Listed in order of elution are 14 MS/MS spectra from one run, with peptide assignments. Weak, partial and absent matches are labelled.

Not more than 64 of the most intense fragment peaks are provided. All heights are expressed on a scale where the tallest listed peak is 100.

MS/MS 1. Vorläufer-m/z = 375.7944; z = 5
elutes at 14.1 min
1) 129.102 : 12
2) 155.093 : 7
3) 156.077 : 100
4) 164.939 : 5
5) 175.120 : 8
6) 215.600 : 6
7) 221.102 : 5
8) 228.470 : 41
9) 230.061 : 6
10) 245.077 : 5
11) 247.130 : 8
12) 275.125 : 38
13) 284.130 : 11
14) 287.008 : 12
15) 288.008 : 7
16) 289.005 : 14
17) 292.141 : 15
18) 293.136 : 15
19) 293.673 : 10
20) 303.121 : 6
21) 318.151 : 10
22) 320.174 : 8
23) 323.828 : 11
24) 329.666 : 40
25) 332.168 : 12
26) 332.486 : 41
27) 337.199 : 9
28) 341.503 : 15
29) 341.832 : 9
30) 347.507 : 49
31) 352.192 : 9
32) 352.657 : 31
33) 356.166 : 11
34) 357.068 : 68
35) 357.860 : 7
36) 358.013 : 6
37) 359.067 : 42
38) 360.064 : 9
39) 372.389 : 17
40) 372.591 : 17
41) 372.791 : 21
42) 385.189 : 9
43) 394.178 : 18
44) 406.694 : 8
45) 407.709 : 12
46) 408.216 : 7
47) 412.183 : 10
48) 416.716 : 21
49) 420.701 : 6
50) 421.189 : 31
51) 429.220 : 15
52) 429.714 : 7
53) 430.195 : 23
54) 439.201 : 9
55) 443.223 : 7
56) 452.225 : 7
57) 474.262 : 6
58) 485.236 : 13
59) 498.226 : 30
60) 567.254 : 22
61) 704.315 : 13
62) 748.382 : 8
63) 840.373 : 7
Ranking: unassigned

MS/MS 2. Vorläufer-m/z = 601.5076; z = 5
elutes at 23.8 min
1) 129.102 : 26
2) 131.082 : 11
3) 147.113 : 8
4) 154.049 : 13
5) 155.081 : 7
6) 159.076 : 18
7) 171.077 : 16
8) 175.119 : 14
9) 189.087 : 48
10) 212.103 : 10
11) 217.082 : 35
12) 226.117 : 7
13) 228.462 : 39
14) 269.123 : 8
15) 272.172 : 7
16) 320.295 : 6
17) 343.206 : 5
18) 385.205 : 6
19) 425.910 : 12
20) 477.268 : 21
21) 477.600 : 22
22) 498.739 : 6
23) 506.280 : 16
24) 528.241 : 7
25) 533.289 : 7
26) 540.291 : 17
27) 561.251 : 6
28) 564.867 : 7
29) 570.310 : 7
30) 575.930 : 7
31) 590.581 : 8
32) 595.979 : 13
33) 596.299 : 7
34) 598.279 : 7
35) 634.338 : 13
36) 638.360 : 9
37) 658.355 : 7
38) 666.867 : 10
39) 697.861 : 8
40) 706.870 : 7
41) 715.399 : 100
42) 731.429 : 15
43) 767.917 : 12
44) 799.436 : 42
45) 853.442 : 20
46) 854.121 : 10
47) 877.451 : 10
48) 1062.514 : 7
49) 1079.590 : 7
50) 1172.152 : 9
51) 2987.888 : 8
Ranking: no reliable match

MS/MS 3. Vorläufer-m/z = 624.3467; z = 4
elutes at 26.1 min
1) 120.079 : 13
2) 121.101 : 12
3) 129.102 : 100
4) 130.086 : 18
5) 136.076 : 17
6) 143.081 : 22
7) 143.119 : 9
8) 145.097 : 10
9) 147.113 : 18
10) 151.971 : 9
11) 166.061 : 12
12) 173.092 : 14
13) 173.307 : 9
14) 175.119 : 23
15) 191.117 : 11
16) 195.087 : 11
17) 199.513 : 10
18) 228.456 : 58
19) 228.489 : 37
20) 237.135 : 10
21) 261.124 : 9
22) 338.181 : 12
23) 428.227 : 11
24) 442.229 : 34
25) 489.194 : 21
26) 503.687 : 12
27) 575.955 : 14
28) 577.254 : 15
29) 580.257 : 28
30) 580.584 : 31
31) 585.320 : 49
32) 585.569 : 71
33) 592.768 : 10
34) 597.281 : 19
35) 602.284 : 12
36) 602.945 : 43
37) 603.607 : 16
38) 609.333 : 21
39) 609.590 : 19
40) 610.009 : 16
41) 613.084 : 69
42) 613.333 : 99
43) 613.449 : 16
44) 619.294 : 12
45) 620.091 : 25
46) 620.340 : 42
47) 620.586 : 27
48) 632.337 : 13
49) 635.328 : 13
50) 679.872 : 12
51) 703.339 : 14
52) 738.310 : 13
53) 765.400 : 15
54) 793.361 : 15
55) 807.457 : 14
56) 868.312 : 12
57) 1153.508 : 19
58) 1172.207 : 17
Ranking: no peptide assigned

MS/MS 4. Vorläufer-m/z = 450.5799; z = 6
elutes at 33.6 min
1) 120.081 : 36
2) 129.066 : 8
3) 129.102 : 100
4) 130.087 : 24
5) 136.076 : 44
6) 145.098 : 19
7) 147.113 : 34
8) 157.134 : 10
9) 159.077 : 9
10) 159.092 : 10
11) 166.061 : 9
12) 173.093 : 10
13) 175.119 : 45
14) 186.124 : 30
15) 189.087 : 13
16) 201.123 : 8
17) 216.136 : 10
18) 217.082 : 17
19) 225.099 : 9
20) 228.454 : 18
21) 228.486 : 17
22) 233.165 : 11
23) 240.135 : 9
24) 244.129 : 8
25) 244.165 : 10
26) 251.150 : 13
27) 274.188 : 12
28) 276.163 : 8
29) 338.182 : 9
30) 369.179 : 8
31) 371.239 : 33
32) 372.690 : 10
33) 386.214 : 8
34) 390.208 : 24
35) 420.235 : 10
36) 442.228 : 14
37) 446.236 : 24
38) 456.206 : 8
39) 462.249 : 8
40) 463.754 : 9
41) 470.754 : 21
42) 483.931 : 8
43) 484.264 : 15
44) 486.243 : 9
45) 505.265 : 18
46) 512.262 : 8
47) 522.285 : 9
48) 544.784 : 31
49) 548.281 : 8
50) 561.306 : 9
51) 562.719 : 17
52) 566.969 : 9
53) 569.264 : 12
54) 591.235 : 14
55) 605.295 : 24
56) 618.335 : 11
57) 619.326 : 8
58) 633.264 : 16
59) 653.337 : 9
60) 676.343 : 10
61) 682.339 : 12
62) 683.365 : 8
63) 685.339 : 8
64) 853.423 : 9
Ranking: no confident match

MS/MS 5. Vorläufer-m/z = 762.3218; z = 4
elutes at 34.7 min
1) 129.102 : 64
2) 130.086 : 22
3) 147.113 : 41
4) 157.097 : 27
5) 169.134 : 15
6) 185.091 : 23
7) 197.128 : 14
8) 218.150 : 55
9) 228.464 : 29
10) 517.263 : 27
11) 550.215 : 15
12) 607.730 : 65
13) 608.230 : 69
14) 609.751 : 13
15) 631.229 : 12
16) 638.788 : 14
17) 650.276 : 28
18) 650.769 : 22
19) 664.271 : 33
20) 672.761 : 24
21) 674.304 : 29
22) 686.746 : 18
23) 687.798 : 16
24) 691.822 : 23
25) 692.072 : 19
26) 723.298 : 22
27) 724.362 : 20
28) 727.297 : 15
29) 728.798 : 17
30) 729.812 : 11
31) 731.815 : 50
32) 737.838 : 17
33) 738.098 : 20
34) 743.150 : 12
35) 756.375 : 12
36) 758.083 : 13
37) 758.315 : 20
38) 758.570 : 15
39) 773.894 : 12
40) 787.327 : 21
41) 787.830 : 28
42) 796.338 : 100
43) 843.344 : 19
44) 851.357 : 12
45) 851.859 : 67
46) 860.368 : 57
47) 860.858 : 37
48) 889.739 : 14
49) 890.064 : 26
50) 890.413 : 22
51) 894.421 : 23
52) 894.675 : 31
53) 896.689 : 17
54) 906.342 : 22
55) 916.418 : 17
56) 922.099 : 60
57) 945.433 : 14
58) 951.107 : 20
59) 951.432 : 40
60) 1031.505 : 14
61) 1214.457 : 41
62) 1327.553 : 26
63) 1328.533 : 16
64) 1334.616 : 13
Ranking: no confident match

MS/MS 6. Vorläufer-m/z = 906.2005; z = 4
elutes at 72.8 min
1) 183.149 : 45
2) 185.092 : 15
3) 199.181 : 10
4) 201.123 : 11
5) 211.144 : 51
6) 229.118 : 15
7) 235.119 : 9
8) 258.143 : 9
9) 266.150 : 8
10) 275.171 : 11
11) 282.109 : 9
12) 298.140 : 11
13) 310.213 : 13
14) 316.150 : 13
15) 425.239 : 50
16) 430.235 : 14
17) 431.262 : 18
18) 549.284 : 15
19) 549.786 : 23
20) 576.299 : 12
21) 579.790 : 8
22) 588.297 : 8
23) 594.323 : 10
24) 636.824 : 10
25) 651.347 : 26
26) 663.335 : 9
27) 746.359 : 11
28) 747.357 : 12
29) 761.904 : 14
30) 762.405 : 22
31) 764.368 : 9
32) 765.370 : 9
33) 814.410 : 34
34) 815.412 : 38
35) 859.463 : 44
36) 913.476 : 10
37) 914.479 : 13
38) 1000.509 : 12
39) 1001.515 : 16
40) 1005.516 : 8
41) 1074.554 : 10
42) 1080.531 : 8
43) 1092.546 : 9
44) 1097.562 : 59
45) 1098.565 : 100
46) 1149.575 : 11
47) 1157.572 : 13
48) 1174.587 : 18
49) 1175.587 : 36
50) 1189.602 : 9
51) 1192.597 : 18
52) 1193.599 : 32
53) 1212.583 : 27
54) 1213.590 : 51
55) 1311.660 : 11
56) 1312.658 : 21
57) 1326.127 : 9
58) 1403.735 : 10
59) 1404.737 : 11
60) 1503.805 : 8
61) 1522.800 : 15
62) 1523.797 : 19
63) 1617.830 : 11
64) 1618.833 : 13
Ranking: unknown
A peptide near this m/z would explain some peaks: IDSIPHLNNSTPLVDPSVYGYGVQK (3+, m/z 905.13): 229.118 is b2 | 275.171 is y2 | 316.150 is b3 | 431.262 is y4 | 594.323 is y5 | 651.347 is y6 | 814.410 is y7 | 913.476 is y8 | 1000.509 is y9 | 1097.562 is y10 | 1192.597 is b11 | 1212.583 is y11 | 1311.660 is y12

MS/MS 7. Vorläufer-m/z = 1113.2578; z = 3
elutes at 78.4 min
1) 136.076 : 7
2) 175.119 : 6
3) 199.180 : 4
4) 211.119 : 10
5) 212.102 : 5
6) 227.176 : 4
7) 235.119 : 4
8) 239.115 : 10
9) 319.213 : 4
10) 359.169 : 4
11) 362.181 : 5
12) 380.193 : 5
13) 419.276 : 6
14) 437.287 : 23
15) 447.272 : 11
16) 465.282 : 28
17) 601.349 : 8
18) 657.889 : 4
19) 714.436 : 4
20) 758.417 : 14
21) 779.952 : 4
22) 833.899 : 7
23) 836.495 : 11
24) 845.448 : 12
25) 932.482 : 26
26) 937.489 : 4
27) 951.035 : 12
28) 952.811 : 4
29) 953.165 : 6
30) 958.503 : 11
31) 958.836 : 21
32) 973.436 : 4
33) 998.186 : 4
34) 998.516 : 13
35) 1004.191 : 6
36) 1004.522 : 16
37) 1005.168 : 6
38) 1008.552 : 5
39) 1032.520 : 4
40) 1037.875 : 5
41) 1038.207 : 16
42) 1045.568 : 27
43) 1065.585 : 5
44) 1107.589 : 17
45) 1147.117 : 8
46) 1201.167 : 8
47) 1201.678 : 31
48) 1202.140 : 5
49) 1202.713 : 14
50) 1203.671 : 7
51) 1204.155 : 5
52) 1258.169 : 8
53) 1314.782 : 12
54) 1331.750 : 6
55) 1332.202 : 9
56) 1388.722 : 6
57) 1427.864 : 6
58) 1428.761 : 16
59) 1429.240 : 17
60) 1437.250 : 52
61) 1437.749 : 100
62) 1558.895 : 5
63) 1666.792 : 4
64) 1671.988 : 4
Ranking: no reliable match

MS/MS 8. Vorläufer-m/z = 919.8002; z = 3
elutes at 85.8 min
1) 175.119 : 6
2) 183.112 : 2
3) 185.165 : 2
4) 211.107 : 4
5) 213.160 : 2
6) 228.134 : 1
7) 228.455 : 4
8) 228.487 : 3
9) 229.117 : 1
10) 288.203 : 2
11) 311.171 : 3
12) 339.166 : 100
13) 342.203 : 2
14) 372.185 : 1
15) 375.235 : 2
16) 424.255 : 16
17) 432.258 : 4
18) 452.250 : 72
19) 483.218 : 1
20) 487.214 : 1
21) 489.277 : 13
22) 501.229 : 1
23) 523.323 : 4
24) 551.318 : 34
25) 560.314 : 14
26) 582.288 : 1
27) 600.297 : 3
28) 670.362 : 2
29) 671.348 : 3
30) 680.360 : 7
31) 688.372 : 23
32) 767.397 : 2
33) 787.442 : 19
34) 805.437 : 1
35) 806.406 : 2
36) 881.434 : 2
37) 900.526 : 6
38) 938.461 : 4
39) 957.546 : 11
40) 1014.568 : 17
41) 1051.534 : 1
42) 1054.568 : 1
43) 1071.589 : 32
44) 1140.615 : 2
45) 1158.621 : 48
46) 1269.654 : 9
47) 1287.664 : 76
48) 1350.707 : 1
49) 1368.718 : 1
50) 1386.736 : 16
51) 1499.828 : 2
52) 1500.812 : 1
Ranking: no peptide assigned

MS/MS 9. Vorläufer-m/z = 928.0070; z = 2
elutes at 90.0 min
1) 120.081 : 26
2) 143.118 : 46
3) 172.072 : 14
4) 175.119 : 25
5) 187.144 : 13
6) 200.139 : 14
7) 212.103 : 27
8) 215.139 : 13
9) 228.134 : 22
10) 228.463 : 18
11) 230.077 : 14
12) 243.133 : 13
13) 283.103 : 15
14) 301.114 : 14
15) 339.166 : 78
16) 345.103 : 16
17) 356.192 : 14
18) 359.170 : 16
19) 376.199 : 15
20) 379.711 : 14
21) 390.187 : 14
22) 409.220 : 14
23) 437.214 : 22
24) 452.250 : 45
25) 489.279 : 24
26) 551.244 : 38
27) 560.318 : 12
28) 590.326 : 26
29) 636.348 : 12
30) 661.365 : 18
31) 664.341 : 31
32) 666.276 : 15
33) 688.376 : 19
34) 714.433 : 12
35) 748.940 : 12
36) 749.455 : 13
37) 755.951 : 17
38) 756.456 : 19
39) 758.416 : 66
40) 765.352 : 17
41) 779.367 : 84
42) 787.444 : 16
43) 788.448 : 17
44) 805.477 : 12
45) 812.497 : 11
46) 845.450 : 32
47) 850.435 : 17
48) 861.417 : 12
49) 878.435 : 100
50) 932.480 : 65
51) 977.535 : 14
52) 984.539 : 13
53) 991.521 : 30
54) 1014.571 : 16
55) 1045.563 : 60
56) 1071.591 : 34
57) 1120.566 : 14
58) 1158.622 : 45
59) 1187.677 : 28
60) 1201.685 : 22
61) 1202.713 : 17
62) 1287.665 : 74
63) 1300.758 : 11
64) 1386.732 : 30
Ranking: no peptide assigned

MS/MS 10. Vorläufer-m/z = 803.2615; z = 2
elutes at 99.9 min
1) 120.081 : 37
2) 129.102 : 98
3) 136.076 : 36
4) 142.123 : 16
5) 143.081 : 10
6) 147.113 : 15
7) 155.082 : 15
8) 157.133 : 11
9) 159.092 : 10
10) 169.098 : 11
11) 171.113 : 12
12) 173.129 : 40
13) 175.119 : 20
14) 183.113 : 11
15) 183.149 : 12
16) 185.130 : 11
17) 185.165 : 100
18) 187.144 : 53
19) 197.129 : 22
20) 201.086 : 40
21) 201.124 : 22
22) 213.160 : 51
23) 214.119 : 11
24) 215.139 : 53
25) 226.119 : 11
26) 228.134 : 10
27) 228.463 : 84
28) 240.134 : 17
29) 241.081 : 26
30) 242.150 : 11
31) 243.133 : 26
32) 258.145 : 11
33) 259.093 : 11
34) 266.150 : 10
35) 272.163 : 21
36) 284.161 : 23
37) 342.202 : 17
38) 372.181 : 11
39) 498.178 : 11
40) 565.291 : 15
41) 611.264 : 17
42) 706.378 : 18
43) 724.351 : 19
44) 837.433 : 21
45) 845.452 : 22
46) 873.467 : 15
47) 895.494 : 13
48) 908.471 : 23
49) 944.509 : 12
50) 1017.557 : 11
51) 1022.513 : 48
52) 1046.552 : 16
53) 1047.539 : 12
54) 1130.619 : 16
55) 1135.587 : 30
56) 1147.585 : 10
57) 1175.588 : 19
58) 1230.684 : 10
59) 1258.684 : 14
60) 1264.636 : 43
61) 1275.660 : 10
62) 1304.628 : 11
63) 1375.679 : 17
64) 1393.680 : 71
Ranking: unknown

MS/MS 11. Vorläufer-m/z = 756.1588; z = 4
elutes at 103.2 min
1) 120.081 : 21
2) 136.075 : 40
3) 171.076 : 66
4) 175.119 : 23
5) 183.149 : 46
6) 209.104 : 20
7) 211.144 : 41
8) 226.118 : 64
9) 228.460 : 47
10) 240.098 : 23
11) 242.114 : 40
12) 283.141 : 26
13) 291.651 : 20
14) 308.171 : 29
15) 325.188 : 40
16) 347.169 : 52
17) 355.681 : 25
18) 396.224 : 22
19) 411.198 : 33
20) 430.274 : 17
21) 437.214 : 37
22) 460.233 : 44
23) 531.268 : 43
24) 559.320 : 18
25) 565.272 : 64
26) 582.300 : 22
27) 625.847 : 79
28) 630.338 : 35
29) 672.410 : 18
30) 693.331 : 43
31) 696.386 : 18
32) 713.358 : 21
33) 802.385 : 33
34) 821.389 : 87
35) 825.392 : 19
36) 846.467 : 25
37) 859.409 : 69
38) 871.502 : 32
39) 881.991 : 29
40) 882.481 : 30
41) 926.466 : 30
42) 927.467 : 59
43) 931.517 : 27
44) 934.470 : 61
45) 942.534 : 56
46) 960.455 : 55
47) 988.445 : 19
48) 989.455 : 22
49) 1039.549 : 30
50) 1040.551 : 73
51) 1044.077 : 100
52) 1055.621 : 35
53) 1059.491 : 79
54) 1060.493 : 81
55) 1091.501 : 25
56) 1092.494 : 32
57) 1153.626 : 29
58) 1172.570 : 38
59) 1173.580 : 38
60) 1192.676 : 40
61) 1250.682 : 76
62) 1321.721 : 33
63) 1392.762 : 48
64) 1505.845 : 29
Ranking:
  SRCALFSGPLVQAVSALVGFATEPQFLGR (uncertain, 45%)
Assigned peaks: 120.081 is immonium F | 175.119 is y1 | 460.233 is b9^2 | 531.268 is b5 | 630.338 is b12^2 | 846.467 is y16^2 | 881.991 is y17^2 | 1321.721 is y12 | 1505.845 is y14

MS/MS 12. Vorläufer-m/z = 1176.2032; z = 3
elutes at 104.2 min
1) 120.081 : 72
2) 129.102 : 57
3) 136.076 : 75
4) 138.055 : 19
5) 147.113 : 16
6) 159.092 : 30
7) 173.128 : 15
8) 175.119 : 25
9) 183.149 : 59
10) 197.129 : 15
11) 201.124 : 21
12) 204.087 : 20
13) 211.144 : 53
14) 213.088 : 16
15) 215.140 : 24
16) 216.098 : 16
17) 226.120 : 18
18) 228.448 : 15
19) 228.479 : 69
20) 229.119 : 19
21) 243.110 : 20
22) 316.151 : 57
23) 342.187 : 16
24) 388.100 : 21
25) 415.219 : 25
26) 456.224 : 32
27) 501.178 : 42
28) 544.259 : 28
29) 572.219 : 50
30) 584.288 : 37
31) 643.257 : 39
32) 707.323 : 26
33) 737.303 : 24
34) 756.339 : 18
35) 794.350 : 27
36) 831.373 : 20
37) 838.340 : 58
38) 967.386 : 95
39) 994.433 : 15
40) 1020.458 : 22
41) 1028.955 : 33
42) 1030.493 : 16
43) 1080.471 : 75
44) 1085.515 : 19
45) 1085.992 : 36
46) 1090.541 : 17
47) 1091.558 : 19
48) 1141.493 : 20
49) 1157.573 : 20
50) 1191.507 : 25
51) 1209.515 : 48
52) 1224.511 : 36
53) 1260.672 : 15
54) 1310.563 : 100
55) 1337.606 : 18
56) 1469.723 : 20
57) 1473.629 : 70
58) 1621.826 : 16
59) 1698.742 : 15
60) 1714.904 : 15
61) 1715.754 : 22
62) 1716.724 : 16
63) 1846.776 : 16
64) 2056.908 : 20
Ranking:
  SDLVEYSSMETILPIMNQYTEIETCVECSAK (uncertain, 60%)
Assigned peaks: 129.102 is y1-H2O | 136.076 is immonium Y | 147.113 is y1 | 201.124 is y2-NH3 | 316.151 is b3 | 415.219 is b4 | 544.259 is b5 | 707.323 is b6 | 794.350 is b7 | 994.433 is b9-H2O | 1141.493 is b10 | 1224.511 is b11-H2O | 1337.606 is b12-H2O

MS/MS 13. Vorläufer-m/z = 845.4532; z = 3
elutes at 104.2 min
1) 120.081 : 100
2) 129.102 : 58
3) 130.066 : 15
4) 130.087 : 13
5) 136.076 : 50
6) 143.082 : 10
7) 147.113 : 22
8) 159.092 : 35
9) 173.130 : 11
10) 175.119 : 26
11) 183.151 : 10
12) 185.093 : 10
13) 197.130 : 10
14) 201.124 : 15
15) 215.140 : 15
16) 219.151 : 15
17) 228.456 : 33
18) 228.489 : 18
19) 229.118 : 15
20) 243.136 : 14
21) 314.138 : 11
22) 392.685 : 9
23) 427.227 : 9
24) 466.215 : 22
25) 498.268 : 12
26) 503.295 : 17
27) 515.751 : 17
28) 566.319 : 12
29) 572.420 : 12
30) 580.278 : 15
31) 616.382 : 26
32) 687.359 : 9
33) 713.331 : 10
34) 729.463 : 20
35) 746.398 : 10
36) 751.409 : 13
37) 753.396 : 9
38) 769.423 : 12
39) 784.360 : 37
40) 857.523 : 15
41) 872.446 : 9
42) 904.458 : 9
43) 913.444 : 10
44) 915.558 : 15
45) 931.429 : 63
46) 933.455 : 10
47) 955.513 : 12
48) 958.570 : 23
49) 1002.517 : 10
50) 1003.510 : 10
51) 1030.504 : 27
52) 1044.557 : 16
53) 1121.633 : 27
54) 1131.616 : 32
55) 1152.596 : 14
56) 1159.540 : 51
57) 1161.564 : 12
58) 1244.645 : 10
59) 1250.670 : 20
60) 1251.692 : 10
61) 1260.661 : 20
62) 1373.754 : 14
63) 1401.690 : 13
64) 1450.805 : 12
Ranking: unknown

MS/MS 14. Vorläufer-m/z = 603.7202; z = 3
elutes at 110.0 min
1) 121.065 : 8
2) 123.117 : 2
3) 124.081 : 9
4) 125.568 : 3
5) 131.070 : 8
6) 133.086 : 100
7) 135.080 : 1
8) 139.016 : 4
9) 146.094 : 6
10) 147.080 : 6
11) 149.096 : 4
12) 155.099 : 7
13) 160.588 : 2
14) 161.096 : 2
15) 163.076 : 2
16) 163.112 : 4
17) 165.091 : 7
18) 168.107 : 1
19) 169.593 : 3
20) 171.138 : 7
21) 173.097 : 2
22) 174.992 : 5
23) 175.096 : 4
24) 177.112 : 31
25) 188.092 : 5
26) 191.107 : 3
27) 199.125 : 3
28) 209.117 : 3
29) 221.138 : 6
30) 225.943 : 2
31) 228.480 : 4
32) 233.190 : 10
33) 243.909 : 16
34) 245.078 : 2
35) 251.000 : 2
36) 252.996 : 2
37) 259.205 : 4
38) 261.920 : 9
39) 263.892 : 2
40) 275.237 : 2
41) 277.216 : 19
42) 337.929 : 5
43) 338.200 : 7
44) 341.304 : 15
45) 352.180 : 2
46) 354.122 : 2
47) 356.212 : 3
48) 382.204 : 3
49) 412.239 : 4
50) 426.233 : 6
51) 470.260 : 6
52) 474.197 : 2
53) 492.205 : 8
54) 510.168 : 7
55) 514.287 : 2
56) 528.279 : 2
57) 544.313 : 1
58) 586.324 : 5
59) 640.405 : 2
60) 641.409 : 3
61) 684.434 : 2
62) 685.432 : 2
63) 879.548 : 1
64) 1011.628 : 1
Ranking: no confident match

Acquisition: The sample comes from Homo sapiens. Conditions of this sample: strain: HEK-293T; material: nuclear extract; extract: mNeonGreen-Trap immunoprecipitation. Protease used: trypsin. Instrument used: Orbitrap Exploris 480. Fragmentation used: HCD.